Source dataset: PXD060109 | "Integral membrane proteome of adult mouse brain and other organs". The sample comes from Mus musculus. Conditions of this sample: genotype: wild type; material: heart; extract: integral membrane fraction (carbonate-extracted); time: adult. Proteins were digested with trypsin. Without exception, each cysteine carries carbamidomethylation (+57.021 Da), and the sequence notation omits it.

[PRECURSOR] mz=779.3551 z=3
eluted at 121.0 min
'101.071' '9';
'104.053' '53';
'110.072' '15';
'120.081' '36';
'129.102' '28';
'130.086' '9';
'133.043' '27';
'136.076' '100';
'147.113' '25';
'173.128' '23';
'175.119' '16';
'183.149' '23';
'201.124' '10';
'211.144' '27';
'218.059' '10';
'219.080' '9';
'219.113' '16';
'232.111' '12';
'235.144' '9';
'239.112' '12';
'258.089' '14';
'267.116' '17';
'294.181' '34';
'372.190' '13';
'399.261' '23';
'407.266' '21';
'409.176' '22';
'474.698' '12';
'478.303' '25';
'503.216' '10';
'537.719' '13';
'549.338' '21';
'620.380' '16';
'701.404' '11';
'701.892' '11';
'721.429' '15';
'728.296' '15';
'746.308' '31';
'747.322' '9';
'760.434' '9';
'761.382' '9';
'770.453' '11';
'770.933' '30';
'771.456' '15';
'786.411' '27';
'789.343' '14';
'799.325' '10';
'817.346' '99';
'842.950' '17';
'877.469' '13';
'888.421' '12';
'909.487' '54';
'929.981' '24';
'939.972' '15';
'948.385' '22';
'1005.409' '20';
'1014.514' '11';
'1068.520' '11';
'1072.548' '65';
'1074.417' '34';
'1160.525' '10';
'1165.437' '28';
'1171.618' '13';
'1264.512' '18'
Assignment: THS[+27.9949]YGTAAMGCVYMGTAAALFK (uncertain, 50%); alternatively THSYGT[+27.9949]AAMGCVYMGTAAALFK (outside chance, 30%); alternatively [+27.9949]-THSYGTAAMGCVYMGTAAALFK (outside chance, 5%)
Too few site-determining ions to place the modification firmly.
Organism: Mus musculus; Precursor neutral mass: 2335.043 Da
Matched peaks, taking the likeliest candidate:
Imm-M	104.053
Imm-H	110.072
Imm-F	120.081
y1-H2O	129.102
y1-NH3	130.086
Imm-C(cam)	133.043
Imm-Y	136.076
y1	147.113
internal GC	218.059
b2	239.112
y2	294.181
y3	407.266
b8(2+)	409.176
b9(2+)	474.698
y4	478.303
b10(2+)	503.216
y5	549.338
y6	620.380
y7	721.429
b7-H2O	728.296
b7	746.308
y8-H2O	760.434
b8-H2O	799.325
b8	817.346
y9	909.487
b9	948.385
b10	1005.409
y10	1072.548
b11	1165.437
y11	1171.618
b12	1264.512